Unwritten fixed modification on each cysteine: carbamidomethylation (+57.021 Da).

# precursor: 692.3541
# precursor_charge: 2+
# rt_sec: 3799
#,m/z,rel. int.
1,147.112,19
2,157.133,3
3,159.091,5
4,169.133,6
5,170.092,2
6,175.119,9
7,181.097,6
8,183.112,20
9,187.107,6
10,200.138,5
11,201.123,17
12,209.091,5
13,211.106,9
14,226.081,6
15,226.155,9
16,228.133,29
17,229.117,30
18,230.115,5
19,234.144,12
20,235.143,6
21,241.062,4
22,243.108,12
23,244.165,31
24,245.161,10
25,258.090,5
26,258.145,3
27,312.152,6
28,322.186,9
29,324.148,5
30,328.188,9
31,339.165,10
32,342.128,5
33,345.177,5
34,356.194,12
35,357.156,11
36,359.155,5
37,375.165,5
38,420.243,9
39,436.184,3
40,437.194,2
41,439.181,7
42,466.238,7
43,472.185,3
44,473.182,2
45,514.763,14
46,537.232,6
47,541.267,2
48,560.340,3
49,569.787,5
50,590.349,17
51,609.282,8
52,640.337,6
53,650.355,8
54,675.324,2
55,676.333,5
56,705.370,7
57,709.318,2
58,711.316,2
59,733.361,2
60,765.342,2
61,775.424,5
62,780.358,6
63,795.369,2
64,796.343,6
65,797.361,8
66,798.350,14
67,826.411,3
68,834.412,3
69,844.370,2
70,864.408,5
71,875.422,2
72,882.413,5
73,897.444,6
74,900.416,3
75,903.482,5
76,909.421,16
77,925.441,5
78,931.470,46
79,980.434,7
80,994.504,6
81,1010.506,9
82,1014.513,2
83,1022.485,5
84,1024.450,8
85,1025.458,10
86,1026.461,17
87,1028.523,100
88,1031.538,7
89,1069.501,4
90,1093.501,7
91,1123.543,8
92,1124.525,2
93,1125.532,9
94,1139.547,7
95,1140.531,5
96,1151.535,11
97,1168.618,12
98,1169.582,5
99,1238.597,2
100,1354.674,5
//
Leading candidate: LNQPPEDGISSVK
Estimated probability: 0.99
PTMs: none | Chemical formula: C59H98N16O22 | Error: -7.6 ppm | Share of listed intensity explained: 38% | From protein: Mitotic checkpoint protein BUB3 (BUB3, O43684) | Taxon: Homo sapiens | Observed mass: 1382.694 Da | Order not fixed by the main ion series: L1-N2, G8-I9, S10-V12
Ion assignments: y1 = 147.112; a2 = 200.138; b2-NH3 = 211.106; b2 = 228.133; internal-GIS = 258.145; b3-NH3 = 339.165; internal-PED = 342.128; internal-GISS = 345.177; b3 = 356.194; y4 = 420.243; internal-PPED = 439.181; y9++ = 466.238; y10++ = 514.763; y11-H2O++ = 569.787; y6 = 590.349; internal-PPEDGI = 609.282; y7 = 705.370; y8 = 834.412; y9 = 931.470; y10-H2O = 1010.506; y10 = 1028.523; y11-NH3 = 1139.547

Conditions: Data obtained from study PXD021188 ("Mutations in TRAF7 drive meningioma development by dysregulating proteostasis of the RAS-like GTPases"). The sample was prepared from Homo sapiens. The sample: material: primary meningeal cells; extract: tryptic digest, total proteome. Protein digestion was performed with trypsin. The instrument used was Q Exactive HF.